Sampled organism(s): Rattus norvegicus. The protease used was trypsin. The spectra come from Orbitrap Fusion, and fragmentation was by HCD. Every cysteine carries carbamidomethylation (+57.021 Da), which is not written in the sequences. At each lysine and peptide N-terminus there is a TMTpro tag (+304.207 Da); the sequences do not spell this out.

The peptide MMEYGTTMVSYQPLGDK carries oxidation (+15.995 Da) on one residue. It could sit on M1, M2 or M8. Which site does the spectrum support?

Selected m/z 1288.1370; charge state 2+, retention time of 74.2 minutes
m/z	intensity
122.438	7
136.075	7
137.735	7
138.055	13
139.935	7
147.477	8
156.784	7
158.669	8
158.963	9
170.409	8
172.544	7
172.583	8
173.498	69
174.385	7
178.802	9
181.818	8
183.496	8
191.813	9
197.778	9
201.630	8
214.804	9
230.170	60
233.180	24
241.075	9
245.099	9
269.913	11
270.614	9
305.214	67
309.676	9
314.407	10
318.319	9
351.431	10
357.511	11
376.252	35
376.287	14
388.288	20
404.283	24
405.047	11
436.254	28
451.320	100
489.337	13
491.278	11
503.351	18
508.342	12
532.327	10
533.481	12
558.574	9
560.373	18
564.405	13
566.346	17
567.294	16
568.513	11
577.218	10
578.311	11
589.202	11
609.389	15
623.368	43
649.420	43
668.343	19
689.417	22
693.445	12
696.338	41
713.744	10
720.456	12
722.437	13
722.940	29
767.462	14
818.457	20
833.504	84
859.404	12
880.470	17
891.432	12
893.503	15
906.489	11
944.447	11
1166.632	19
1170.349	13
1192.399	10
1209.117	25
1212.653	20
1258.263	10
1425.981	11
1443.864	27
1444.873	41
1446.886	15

The position is M8, as in MMEYGTTM(ox)VSYQPLGDK. Judged by b2+ at 567.294, b3+ at 696.338 and b4+ at 859.404, the fit is to M8 and not to M2. b1+ at 436.254, b2+ at 567.294 and b3+ at 696.338 can be explained by M8 but not by M1.

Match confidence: secure, 99%
Identified fragments:
| m/z | ion |
|---|---|
| 451.320 | y1+ |
| 566.346 | y2+ |
| 623.368 | y3+ |
| 833.504 | y5+ |
| 436.254 | b1+ |
| 567.294 | b2+ |
| 696.338 | b3+ |
| 859.404 | b4+ |
| 668.343 | a3+ |
| 136.075 | imm(Y) |
| 305.214 | cleaved tag |